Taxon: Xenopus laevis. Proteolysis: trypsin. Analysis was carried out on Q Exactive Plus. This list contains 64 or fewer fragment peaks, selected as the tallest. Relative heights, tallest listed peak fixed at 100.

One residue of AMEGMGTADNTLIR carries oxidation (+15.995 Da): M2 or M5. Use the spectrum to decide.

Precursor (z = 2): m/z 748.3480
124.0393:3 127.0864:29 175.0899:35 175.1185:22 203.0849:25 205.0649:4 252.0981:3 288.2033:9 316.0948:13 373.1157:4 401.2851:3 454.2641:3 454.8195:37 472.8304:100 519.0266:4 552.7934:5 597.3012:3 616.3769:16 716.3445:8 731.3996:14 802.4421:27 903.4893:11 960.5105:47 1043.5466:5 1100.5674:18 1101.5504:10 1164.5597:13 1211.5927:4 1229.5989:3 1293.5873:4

The site is M5: AMEGM(+15.99)GTADNTLIR. M5 fits b2 at 203.0849 and y11 at 1164.5597; the alternative, M2, fails to.

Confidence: 99%
Peak annotations:
175.0899  a2
175.1185  y1
203.0849  b2
205.0649  GM(+15.99) internal
288.2033  y2
401.2851  y3
616.3769  y5
716.3445  precursor-CH4SO++
731.3996  y6
802.4421  y7
903.4893  y8
960.5105  y9
1043.5466  y10-CH4SO
1100.5674  y11-CH4SO
1164.5597  y11